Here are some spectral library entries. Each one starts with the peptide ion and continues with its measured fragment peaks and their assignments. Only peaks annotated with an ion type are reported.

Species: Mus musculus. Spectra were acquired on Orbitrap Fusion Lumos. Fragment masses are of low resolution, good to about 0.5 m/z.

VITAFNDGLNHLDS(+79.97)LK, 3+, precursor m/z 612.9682
129.09:27 (y1-H2O)
147.06:31 (y1)
185.13:100 (a2)
213.21:27 (b2)
260.14:12 (y2)
329.29:12 (y3-H3PO4)
444.28:19 (y4-H3PO4)
489.98:12 (y9-H3PO4^2)
542.30:11 (y4)
557.30:11 (y5-H3PO4)
694.38:13 (y6-H3PO4)
808.46:12 (y7-H3PO4)
978.50:15 (y9-H3PO4)
Certainty: high

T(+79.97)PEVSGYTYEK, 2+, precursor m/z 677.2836
129.10:35 (y1-H2O)
135.99:57 (Imm-Y)
147.08:33 (y1)
181.11:24 (b2-H3PO4)
258.12:31 (y2-H2O)
276.14:24 (y2)
310.16:100 (b3-H3PO4)
409.22:19 (b4-H3PO4)
439.14:25 (y3)
540.24:20 (y4)
553.28:11 (b6-H3PO4)
628.59:33 (precursor-H3PO4^2)
716.33:12 (b7-H3PO4)
760.36:18 (y6)
817.36:13 (b8-H3PO4)
847.37:38 (y7)
848.42:15 (y7 13C)
946.49:35 (y8)
947.44:16 (y8 13C)
1075.47:12 (y9)
1172.55:14 (y10)
Certainty: high